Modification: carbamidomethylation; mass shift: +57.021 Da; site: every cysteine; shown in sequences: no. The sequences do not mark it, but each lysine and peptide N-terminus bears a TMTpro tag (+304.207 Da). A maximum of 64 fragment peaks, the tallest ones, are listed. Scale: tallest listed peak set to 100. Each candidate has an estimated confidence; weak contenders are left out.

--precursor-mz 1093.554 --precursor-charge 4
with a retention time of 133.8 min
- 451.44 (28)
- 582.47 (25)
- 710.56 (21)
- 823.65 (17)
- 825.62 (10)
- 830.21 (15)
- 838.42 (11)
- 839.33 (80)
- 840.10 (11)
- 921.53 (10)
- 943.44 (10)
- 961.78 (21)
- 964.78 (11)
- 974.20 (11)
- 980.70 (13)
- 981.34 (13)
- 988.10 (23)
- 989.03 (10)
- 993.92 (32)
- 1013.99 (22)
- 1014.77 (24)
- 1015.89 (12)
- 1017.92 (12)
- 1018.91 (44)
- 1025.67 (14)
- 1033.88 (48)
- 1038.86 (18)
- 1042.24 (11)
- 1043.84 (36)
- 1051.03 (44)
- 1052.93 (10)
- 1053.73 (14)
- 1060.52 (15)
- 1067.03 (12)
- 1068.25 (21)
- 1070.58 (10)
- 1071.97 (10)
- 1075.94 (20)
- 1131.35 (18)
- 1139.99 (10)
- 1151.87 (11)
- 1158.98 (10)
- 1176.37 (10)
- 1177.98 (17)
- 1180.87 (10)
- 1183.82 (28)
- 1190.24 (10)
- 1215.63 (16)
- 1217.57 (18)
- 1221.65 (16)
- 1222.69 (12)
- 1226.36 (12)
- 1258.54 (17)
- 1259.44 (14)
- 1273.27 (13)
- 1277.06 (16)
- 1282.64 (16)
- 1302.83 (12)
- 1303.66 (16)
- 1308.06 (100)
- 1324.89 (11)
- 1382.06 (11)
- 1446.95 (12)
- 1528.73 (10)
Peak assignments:
  451.44 y1
  582.47 y2
  710.56 y3
  823.65 y4
  839.33 b9^2+
  980.70 b12^2+
  1151.87 b16-18^2+
  1158.98 y25^3+
  1217.57 b17^2+
  1446.95 b21^2+
  1528.73 b22^2+
Potential peptides:
* NLYDSMESKPSVDSGTLEDNTYYTDLLQMK picked at isotope +1	0.55
* N(+0.98)LYDSMESKPSVDSGTLEDNTYYTDLLQMK	0.25
* something else	0.20
Deamidation and a 13C precursor both add about 1 Da.
Precursor neutral mass: 4370.187 Da (M+1 peak)

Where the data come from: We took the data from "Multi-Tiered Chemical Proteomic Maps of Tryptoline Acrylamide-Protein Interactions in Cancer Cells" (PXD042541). The sample was obtained from Homo sapiens. Sample details: strain: Ramos; material: cells. Digested with trypsin. The data were collected using CID fragmentation. Fragments were measured at unit resolution, so match them within 0.5 m/z.